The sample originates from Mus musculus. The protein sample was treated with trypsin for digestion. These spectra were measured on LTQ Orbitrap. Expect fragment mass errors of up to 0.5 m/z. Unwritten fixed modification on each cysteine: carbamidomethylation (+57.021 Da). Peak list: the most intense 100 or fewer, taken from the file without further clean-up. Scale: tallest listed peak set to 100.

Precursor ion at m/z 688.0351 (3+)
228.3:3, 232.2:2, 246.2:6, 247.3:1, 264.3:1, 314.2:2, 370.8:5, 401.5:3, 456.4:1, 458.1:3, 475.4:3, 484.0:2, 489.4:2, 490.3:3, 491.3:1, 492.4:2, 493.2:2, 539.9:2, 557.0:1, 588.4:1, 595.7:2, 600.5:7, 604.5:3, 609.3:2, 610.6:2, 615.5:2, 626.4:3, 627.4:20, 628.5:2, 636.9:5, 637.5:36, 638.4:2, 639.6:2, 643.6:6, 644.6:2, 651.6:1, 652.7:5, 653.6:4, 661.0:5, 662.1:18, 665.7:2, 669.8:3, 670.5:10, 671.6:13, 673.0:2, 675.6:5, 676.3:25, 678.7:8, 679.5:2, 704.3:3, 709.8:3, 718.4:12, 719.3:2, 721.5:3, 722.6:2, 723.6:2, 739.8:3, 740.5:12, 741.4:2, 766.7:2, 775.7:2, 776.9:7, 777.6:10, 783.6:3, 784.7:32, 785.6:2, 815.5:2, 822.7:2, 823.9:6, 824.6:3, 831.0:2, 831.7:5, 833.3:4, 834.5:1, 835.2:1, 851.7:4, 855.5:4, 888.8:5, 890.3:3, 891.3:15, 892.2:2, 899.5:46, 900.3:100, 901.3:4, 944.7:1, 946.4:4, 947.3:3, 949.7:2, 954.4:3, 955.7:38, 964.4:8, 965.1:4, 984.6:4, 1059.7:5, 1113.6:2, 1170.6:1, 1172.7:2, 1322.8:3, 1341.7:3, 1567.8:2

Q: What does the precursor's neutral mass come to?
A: 2061.083 Da, obtained as 3 × (m/z − 1.00728).

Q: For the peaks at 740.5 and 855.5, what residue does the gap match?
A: That is a gap of 115.0, so it matches aspartate (D) (residue mass 115.0).

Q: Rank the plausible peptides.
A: K[+6.0201]EPK[+6.0201]PEPMEEDLPENK[+6.0201]K[+6.0201], 0.99

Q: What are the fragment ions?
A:
| m/z | ion |
|---|---|
| 900.3 | y15++ |
| 955.7 | b16++ |
| 637.5 | b16+++ |
| 784.7 | y13++ |
| 627.4 | y5 |
| 662.1 | b11++ |
| 891.3 | y15-H2O++ or y15-NH3++ |
| 671.6 | y11++ |
| 718.4 | b12++ |
| 740.5 | y6 |
| 964.4 | y16++ |
| 246.2 | b2-H2O |
| 831.7 | b14++ |
| 370.8 | y6++ |
| 851.7 | y14++ |
| 855.5 | y7 |
| 984.6 | y8 |
| 721.5 | b6 |
| 1322.8 | b11 |
| 475.4 | b8++ |
| 1341.7 | y11 |
| 401.5 | y3 |
| 604.5 | b10++ |
| 628.5 | y5 isotope |
| 1567.8 | y13 |
| 949.7 | b8 |
| 741.4 | y6 isotope |
| 609.3 | y5-H2O |
| 722.6 | b6 isotope |

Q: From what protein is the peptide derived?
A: Stress-induced-phosphoprotein 1 (Stip1, Q60864), residues 207 to 223.